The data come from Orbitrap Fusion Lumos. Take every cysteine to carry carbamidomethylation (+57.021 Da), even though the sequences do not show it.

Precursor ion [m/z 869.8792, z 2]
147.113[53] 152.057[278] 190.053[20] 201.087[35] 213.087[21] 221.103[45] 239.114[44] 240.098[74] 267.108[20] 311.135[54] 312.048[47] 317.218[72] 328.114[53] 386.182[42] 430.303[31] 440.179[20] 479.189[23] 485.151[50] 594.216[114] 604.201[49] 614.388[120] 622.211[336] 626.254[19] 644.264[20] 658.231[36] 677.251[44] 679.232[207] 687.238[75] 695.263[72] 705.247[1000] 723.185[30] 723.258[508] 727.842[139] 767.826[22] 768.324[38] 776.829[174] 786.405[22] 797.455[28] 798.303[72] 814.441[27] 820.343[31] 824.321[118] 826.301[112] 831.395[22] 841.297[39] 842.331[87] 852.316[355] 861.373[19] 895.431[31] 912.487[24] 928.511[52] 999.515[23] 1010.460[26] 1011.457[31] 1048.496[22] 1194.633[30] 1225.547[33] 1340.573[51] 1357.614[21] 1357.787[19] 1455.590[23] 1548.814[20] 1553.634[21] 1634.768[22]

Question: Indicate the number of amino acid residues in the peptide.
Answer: Number of residues: 16.

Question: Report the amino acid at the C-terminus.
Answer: K = lysine.

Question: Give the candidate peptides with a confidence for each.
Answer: VSPDDSQDNS[+79.9663]PSLGIK (confidence 98%)

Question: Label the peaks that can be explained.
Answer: 776.829 = y14^2 | 727.842 = y14-H3PO4^2 | 614.388 = y6 | 317.218 = y3 | 147.113 = y1 | 1340.573 = y12 | 768.324 = y14-NH3^2 | 1225.547 = y11 | 430.303 = y4 | 1011.457 = y9 iso1 | 820.343 = y15^2 | 895.431 = y8 | 797.455 = y8-H3PO4 | 1010.460 = y9 | 1455.590 = y13 | 767.826 = y14-H2O^2 | 1357.614 = y13-H3PO4 | 861.373 = prec-NH3^2